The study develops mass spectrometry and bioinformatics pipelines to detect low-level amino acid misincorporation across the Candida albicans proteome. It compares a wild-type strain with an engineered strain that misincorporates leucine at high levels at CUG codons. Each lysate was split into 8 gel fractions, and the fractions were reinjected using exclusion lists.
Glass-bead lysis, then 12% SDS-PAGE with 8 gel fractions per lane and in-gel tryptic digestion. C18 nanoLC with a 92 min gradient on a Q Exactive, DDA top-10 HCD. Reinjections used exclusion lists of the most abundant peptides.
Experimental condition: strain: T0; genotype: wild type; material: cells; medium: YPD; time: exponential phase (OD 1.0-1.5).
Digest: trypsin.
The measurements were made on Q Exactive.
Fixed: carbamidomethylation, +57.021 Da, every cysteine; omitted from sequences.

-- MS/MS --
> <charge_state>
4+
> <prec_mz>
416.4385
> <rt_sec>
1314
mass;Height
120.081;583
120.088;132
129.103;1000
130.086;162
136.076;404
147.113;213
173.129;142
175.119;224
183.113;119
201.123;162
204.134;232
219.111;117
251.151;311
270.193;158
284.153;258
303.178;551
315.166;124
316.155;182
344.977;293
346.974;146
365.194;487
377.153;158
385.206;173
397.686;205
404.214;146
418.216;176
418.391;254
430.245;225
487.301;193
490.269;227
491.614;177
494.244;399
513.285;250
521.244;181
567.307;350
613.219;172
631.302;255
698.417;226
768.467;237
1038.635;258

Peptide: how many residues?
13 residues.

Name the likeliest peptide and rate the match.
LHNPDEYYHAM[Oxidation]TR, 0.99

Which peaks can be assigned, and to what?
- 136.076: immonium Y
- 175.119: y1
- 251.151: b2
- 284.153: y5-CH4SO^2+
- 316.155: y5^2+
- 365.194: b3
- 397.686: y6^2+
- 430.245: y4-CH4SO
- 494.244: y4
- 631.302: y5